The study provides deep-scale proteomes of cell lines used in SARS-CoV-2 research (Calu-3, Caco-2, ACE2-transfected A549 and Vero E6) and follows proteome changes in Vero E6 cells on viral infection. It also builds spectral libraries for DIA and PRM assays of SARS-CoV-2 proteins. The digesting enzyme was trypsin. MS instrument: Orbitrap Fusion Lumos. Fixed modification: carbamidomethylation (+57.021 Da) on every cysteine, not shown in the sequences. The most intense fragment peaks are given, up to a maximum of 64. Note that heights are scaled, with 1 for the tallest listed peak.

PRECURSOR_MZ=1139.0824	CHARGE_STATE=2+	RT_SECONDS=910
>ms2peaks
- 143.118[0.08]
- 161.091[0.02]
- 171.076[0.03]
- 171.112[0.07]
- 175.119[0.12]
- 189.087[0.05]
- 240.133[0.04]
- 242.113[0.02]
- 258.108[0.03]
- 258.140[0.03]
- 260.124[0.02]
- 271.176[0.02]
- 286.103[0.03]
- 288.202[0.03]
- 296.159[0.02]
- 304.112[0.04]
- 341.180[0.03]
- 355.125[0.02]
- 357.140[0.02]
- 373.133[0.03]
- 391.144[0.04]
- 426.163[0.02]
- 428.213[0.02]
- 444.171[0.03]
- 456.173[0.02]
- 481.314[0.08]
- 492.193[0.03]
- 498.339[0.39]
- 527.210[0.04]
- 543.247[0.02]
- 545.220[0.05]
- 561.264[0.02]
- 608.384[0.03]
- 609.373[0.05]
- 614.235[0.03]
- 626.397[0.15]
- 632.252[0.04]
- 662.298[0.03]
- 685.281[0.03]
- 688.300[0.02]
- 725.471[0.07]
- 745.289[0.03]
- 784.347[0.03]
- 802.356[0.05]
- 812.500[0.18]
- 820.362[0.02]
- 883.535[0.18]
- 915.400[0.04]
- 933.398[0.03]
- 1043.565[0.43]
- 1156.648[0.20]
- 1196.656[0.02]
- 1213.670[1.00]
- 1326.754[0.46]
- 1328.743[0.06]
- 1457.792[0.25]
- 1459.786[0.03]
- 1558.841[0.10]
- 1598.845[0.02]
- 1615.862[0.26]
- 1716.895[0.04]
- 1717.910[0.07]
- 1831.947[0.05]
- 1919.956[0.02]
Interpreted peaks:
mz,ion
143.118,a2
161.091,ST-28 internal
171.076,ST-18 internal
171.112,b2
175.119,y1
189.087,ST internal
240.133,b3-18
242.113,TGT-18 internal
260.124,TGT internal
271.176,y2-17
286.103,TSD-18 internal
288.202,y2
304.112,TSD internal
341.180,b4-18
391.144,STSD internal
428.213,b5-18
481.314,y4-17
498.339,y4
609.373,y5-17
626.397,y5
662.298,b7
725.471,y6
802.356,b9-18
812.500,y7
820.362,b9
883.535,y8
933.398,b10-18
1043.565,y9
1156.648,y10
1213.670,y11
1326.754,y12
1457.792,y13
1558.841,y14
1598.845,y15-17
1615.862,y15
1831.947,y17
Peptide: AVSTSDTGTMLGLCASVQPLLR, very high
PTMs: only the fixed ones | Elemental formula: C95H165N27O33S2 | Monoisotopic mass: 2276.1505 Da | Mass error: -0.1 ppm | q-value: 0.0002 | Order taken from the database: A1-V2, S3-S5, D6-T7, P19-L20